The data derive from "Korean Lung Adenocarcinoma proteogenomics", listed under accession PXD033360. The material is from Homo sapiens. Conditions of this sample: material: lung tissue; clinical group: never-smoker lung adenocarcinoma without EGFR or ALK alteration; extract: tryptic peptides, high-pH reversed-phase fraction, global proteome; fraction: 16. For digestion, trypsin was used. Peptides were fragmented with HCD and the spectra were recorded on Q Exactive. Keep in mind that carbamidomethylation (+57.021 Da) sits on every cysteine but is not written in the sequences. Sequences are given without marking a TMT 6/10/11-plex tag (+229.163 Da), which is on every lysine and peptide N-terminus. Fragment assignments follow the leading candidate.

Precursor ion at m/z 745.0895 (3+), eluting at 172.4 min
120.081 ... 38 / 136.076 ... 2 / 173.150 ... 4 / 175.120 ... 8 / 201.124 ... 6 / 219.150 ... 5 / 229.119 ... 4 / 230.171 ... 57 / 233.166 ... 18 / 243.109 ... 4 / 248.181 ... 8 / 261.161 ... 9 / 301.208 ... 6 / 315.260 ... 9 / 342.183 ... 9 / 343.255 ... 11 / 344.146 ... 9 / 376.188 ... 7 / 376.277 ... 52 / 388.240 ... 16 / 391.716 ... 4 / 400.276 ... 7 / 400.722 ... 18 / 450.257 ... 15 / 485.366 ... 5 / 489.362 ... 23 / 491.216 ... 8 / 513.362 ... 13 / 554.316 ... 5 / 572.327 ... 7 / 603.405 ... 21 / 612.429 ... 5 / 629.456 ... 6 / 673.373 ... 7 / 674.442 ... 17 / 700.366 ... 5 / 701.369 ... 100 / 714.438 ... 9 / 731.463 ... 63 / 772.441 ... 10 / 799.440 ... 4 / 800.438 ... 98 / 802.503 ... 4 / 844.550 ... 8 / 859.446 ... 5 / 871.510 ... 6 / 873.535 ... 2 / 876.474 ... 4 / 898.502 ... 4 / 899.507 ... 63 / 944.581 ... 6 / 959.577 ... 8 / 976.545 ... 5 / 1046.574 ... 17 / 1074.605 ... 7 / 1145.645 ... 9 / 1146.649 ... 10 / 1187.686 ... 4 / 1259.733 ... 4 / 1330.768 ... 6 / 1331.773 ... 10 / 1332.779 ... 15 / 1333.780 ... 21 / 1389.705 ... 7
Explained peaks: 376.277 [y1 +K], 489.362 [y2 +L], 603.405 [y3 +N], 674.442 [y4 +A], 731.463 [y5 +G], 844.550 [y6 +I], 959.577 [y7 +D], 1074.605 [y8 +D], 1187.686 [y9 +L], 301.208 [b1 +A], 388.240 [b2 +S], 572.327 [b4 +PS], 701.369 [b5 +E], 800.438 [b6 +V], 899.507 [b7 +V], 1046.574 [b8 +F], 1389.705 [b11 +LDD], 714.438 [y5-17], 554.316 [b4-18], 673.373 [a5], 772.441 [a6], 871.510 [a7], 201.124 [int. EV-28], 229.119 [int. EV], 233.166 [int. FL-28], 243.109 [int. GAN], 261.161 [int. FL], 344.146 [int. LDD], 376.188 [int. FLD], 491.216 [int. FLDD], 120.081 [F immonium], 230.171 [tag ion]
Peptide candidates:
- ASPSEVVFLDDIGANLK (very strong, 99%)
PTMs: only the fixed ones
Calculated mass: 2232.2407 Da
Mass error: +2.7 ppm
Share of listed intensity explained: 74%
Bond coverage: 15 of 16
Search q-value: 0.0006
Measured neutral mass: 2232.247 Da
Order not shown by the fragments: P3-S4